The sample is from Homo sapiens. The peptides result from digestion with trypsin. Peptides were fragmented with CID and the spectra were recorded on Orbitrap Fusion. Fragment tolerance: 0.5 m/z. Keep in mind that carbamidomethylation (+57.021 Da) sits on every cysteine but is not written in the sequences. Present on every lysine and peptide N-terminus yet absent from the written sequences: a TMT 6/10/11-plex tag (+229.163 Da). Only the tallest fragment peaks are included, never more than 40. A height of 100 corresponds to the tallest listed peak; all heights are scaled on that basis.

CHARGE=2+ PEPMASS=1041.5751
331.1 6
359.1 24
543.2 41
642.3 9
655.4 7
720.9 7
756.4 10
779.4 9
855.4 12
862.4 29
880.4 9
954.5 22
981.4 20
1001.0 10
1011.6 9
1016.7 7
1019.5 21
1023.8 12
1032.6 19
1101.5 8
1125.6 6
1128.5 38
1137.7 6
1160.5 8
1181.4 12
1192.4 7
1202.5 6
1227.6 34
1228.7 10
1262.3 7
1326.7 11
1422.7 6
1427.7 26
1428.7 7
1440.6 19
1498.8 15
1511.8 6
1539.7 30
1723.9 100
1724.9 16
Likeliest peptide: EPQATVVFTTHVPTLGR - probable, 90%
Monoisotopic mass: 2081.1472 Da
Precursor error: -5.6 ppm
Share of listed intensity explained: 84%
Bonds covered: 11 of 16
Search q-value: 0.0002
Source protein: Laminin subunit alpha-5 (LAMA5, O15230)
Measured neutral mass: 2081.136 Da
Order not fixed by the main ion series: P2-Q3, P13-R17
Annotated peaks:
1723.9 y16+
543.2 y5+
1128.5 y10+
1227.6 y11+
1539.7 b12+
862.4 y8-H2O+ or y16++
1427.7 y13+
359.1 b1+
954.5 b7+
981.4 y9+
1440.6 b11+
1032.6 parent-H2O++
1724.9 y16+ isotope
1498.8 y14+
855.4 b6+
1326.7 y12+
756.4 b5+
1228.7 y11+ isotope
779.4 y7+
642.3 y6+
880.4 y8+
1101.5 b8+
1428.7 y13+ isotope
655.4 b4+
720.9 b11++
1202.5 b9+
1511.8 a12+
331.1 a1+
1422.7 b11-H2O+